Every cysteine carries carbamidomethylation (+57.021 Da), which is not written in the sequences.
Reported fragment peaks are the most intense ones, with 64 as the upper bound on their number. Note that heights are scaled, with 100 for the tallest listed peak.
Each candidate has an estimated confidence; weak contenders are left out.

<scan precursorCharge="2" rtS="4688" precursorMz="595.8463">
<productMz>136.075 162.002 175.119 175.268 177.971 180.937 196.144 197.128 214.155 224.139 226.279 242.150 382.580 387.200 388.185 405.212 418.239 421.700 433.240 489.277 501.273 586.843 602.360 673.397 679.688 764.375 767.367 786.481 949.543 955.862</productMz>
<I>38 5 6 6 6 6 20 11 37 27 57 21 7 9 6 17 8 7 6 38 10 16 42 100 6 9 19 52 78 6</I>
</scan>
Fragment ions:
175.12 y1
418.24 y4
489.28 y5
602.36 y6
673.40 y7
786.48 y8
949.54 y9
242.15 b2
405.21 b3
224.14 b2-H2O
387.20 b3-H2O
388.19 b3-NH3
501.27 b4-NH3
214.16 a2
586.84 precursor-H2O++
136.08 immonium Y
Proposed peptide: QLYLALAAATR
Est. probability: 0.99
Modifications: none; Formula: C54H91N15O15; Mass error: -3.2 ppm; Intensity explained: 75%; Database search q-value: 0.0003; From protein: Uncharacterized protein (CHLRE_09g417200v5, A8J538); Location: 182-192; Measured neutral mass: 1189.678 Da; Residues whose order the peaks leave open: Q1-L2, A8-T10

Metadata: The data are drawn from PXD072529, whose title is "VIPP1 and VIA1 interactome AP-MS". The study's record names Synechocystis sp. PCC 6803 and Chlamydomonas reinhardtii. Recorded for this sample: extract: co-immunoprecipitation eluate, in-gel trypsin digest. Proteins were digested with trypsin. Tandem mass spectra were obtained by HCD.